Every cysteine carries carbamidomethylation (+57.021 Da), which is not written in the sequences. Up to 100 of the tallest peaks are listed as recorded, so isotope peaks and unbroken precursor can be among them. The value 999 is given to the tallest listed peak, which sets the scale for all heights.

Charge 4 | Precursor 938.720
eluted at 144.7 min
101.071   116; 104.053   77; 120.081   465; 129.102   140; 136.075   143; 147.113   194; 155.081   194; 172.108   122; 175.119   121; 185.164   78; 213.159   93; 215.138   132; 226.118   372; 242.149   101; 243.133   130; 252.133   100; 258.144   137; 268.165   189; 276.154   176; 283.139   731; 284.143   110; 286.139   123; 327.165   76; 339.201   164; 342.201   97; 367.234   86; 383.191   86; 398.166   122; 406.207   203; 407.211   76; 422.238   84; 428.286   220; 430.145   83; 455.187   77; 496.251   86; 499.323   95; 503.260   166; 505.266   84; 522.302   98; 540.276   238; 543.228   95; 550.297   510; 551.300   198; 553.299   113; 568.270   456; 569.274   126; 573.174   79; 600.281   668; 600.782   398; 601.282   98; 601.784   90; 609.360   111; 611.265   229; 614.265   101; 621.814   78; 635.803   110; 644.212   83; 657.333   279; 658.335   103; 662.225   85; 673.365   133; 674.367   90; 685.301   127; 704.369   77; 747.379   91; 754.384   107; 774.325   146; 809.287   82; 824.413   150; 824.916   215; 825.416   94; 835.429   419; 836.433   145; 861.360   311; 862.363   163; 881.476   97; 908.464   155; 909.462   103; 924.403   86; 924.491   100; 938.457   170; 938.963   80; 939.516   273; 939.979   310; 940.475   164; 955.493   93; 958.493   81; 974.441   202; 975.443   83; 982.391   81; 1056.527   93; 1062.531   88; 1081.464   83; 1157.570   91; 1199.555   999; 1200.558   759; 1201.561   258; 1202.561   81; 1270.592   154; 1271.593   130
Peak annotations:
- 147.113: y1 +K
- 276.154: y2 +E
- 611.265: y5 +GYD
- 774.325: y6 +Y
- 861.360: y7 +S
- 974.441: y8 +L
- 1199.555: y10 +PQ
- 600.281: y10++
- 1270.592: y11 +A
- 635.803: y11++
- 286.139: b3 +DGI
- 383.191: b4 +P
- 568.270: b6 +GQ
- 835.429: b9 +PGL
- 129.102: y1-H2O
- 258.144: a3
- 540.276: a6
- 252.133: internal-PGP
- 268.165: internal-GIP
- 283.139: internal-PGQ
- 339.201: internal-PQL
- 406.207: internal-PGPPG
- 422.238: internal-PGLPG
- 496.251: internal-PGLGGN
- 503.260: internal-PGPPGP
- 550.297: internal-PGQPGL
- 101.071: imm Q
- 120.081: imm F
- 136.075: imm Y
- 284.143: internal-PGQ isotope
- 407.211: internal-PGPPG isotope
- 551.300: internal-PGQPGL isotope
- 569.274: b6 isotope
- 600.782: y10++ isotope
- 601.282: y10++ 2nd isotope
- 601.784: y10++ 3rd isotope
- 836.433: b9 isotope
- 862.363: y7 isotope
- 975.443: y8 isotope
- 1200.558: y10 isotope
- 1201.561: y10 2nd isotope
- 1202.561: y10 3rd isotope
- 1271.593: y11 isotope
Matches:
* DGIPGQPGLPGPPGPPGPPGPPGLGGNFAPQLSYGYDEK, 90%
Elemental formula: C172H251N43O52
Calculated monoisotopic mass: 3750.8318 Da
Share of listed intensity explained: 60%
Protein: Collagen alpha-1(I) chain (COL1A1, P02452)
Residues: 132-170
Stretches of unproven order: D1-I3, G5-Q6, P7-L9, P10-F28, P30-Q31, G35-D37

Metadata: The sample derives from Homo sapiens. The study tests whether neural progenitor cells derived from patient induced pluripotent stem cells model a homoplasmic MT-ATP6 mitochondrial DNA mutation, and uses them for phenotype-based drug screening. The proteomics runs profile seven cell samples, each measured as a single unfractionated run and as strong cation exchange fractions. Sample details: method: strong cation exchange fractionation; extract: strong cation exchange peptide fraction; fraction: SCX fraction 3. Proteins were subjected to digestion with trypsin. The fragmentation method was HCD.